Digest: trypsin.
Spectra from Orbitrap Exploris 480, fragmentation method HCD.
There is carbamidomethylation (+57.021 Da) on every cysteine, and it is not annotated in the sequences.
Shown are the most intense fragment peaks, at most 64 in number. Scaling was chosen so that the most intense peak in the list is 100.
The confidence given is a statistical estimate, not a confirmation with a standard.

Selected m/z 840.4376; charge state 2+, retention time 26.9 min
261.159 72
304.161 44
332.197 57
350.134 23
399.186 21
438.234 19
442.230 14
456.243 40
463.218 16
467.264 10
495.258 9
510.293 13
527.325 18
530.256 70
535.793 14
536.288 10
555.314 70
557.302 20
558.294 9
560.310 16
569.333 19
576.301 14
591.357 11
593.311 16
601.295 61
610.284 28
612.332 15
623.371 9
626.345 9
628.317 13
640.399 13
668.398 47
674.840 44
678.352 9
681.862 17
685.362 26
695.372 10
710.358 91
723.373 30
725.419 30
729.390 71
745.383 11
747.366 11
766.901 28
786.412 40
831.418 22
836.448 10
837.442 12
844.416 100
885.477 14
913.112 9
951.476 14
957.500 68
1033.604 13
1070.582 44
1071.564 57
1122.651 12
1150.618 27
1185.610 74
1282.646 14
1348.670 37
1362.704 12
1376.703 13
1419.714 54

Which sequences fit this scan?
FLAYDLIDKAPEER - 99%

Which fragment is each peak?
y2 = 304.161, y4 = 530.256, y5 = 601.295, y6 = 729.390, y7 = 844.416, y8 = 957.500, y9 = 1070.582, y9++ = 535.793, y10 = 1185.610, y10++ = 593.311, y11 = 1348.670, y11++ = 674.840, y12 = 1419.714, y12++ = 710.358, y13++ = 766.901, b2 = 261.159, b3 = 332.197, b4 = 495.258, b5 = 610.284, b6 = 723.373, b7 = 836.448, b8 = 951.476, b10 = 1150.618, b12 = 1376.703, a4 = 467.264, a6 = 695.372, precursor-H2O++ = 831.418, AYD internal = 350.134, LAYD internal = 463.218

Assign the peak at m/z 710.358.
The ion y12++ gives the peak at m/z 710.358; it corresponds to the last 12 residues (AYDLIDKAPEER), charge 2+.